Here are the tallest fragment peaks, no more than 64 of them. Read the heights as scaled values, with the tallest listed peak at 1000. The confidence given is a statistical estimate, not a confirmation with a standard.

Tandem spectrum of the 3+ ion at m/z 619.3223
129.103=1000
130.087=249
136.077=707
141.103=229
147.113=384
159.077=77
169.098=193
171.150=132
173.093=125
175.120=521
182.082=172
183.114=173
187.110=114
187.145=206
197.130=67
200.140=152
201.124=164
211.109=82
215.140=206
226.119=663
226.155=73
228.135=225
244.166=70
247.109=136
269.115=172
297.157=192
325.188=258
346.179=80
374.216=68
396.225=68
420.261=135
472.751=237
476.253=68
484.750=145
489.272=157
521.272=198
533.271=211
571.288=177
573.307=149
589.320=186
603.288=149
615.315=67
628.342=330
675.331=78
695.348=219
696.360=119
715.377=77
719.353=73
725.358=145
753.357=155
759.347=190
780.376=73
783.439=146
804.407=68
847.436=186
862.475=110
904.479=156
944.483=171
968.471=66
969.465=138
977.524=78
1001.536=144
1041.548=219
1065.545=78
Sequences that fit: unassigned
Measured neutral mass: 1854.945 Da

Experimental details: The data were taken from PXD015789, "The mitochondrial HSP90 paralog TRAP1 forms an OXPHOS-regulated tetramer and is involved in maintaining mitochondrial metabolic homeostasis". Sample organism: Homo sapiens. Recorded for this sample: strain: HEK293T; material: mitochondrial lysate pull-down; treatment: bait: TRAP1 wild type. The protease used was trypsin. The measurements used Q Exactive as the mass spectrometer and HCD for fragmentation.